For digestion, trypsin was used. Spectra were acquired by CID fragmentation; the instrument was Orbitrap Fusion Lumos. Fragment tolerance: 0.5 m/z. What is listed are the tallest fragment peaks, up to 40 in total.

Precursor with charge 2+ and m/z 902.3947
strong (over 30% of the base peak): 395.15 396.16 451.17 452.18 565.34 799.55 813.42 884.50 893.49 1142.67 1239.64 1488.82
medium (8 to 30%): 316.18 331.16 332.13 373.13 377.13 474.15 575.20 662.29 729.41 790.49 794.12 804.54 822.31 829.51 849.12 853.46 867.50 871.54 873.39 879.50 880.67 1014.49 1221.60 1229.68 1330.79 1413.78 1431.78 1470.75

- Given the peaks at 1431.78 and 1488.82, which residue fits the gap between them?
  The observed gap, 57.04, agrees with the residue mass of glycine (G), 57.02.

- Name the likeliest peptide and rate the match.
  1. [+229.1629]-YGDGGSTFQSTTGHC[+57.0215]	0.99

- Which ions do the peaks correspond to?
  b(3) (565.34); y(12) (1239.64); b(14)^2 (813.42); b(13) (1488.82); b(9) (1142.67); p-H2O^2 (893.49); b(11) (1330.79); b(12) (1431.78); b(8) (1014.49); b(10) (1229.68); y(6) (662.29); b(12)-H2O (1413.78); y(2) (316.18); b(7) (867.50); y(7) (790.49); y(3) (373.13); b(13)-H2O (1470.75); y(4) (474.15); y(12)-H2O (1221.60); y(5) (575.20)

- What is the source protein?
  Heterogeneous nuclear ribonucleoprotein H (HNRNPH1, P31943), residues 276 to 290.

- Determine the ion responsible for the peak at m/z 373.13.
  The m/z 373.13 peak is y(3), meaning the last 3 residues (GHC), charge 1+.

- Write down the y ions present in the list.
  y2, y3, y4, y5, y6, y7 and y12.

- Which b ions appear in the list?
  b3, b7, b8, b9, b10, b11, b12, b13 and b14.